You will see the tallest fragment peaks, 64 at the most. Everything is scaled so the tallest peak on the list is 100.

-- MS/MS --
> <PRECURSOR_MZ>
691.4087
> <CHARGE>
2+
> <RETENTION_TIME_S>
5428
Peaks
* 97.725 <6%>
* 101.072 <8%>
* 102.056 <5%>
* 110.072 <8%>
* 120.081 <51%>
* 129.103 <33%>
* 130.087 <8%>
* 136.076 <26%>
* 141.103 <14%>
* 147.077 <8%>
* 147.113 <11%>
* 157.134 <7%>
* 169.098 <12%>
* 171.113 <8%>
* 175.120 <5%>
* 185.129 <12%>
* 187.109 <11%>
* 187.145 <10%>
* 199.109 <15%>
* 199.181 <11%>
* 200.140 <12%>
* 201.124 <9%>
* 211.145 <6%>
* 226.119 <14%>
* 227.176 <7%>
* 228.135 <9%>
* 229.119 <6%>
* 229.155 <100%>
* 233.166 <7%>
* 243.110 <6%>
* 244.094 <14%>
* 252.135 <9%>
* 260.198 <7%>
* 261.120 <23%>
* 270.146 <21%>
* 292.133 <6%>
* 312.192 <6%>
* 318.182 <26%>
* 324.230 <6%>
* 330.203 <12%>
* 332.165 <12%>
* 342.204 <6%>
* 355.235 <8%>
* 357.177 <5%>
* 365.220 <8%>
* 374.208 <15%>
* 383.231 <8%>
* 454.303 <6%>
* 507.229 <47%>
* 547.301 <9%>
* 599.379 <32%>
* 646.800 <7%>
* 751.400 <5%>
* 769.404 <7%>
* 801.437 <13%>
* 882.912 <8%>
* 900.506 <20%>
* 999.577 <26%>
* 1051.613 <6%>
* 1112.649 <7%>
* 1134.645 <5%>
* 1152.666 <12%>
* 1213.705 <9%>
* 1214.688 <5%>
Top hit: APTIVVSDPEIIK (secure, 99%)
Modifications: none
Chemical formula: C63H108N14O20
Theoretical neutral mass: 1380.7864 Da
Precursor error: +11.9 ppm
Cleavages seen: 8 of 12
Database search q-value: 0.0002
Source protein: Cytochrome P450 (NEMVEDRAFT_v1g176140, A7T162)
Residues: 73-85
Protein's organism: Nematostella vectensis
Observed mass: 1380.803 Da
Order not fixed by the main ion series: A1-P2, S7-D8, P9-I11
Peaks accounted for: 102.056 immonium E | 129.103 y1-H2O | 130.087 y1-NH3 | 141.103 a2 | 147.113 y1 | 169.098 b2 | 252.135 b3-H2O | 260.198 y2 | 270.146 b3 | 312.192 internal PTI | 355.235 a4 | 365.220 b4-H2O | 383.231 b4 | 599.379 y5 | 801.437 y7 | 900.506 y8 | 999.577 y9 | 1213.705 y11

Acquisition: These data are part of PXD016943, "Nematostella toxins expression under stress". Sample from Nematostella vectensis. Proteins were proteolysed with trypsin. For these measurements the instrument was Q Exactive and fragmentation was done by HCD.